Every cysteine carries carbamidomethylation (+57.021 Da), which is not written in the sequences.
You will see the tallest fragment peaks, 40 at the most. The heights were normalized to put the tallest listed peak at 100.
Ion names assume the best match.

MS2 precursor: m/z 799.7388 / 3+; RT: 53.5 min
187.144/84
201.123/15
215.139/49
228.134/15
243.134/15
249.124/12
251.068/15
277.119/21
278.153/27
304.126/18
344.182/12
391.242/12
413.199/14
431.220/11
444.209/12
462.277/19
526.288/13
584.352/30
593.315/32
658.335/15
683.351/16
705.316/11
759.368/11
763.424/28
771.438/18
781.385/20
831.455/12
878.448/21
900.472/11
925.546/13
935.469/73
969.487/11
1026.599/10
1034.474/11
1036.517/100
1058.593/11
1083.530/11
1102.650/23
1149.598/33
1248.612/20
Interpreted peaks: 1036.517 y(10), 187.144 a(2), 935.469 y(9), 215.139 b(2), 1149.598 y(11), 593.315 y(5), 763.424 y(7), 278.153 y(2), 878.448 y(8), 1248.612 b(11), 462.277 y(4), 771.438 b(7), 658.335 b(6), 228.134 int IN, 243.134 int LE, 201.123 int SI, 413.199 b(4)-H2O, 526.288 b(5)-H2O, 444.209 int ESIN, 344.182 b(3), 391.242 y(3), 431.220 b(4), 1083.530 b(10)-H2O, 900.472 b(8), 969.487 b(9)-H2O
Proposed sequence: TLESINLESNFLTGDGIMAIMK (prob. 99%)
Elemental formula: C104H173N25O35S2; Cleavages seen: 15 of 21; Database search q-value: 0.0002; Measured neutral mass: 2396.195 Da

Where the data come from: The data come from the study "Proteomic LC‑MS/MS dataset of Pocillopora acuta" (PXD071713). In terms of species, the sample is from Pocillopora acuta. The sample: material: whole larvae (pool of 10); time: planula larva. Digestion: trypsin. Fragment spectra were generated by HCD and measured on Q Exactive HF.